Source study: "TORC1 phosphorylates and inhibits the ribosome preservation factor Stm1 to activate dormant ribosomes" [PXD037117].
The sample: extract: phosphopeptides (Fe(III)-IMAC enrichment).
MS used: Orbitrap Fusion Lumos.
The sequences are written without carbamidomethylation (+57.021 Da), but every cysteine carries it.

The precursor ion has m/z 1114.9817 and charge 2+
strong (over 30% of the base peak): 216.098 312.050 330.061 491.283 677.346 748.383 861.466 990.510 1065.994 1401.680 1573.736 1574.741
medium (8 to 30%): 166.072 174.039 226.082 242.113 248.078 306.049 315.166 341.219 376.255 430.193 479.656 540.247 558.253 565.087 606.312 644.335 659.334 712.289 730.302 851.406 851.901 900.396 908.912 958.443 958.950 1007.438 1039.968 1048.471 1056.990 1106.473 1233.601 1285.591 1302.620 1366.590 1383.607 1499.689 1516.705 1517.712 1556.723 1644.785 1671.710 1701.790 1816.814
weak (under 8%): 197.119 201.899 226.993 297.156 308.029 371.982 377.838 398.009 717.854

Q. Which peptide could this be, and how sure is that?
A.
#1 SQVDGAGDVS[+79.9663]NEEIAADDTKK	confident, 99%

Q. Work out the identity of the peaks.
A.
  216.098 b2
  297.156 b3-18
  315.166 b3
  376.255 y3
  430.193 b4
  491.283 y4
  540.247 b6-18
  558.253 b6
  606.312 y5
  659.334 y6-18
  677.346 y6
  712.289 b8-18
  730.302 b8
  748.383 y7
  851.406 y17-98^2+
  851.901 y17-98^2+ isotope
  861.466 y8
  900.396 y17^2+
  908.912 y18-98^2+
  958.443 y19-98^2+
  958.950 y19-98^2+ isotope
  990.510 y9
  1007.438 y19^2+
  1065.994 p-98^2+
  1106.473 p-17^2+
  1233.601 y11
  1302.620 y12-98
  1383.607 b14-98
  1401.680 y13-98
  1516.705 y14-98
  1517.712 y14-98 isotope
  1573.736 y15-98
  1574.741 y15-98 isotope
  1644.785 y16-98
  1671.710 y15
  1701.790 y17-98
  1816.814 y18-98

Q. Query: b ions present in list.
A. b2, b3, b4, b6 and b8.

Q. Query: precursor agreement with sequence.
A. The calculated m/z comes out at 1114.9814, for an error of +0.3 ppm.

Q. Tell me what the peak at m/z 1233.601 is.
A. The signal at m/z 1233.601 is annotated y11: the last 11 residues (NEEIAADDTKK), charge 1+.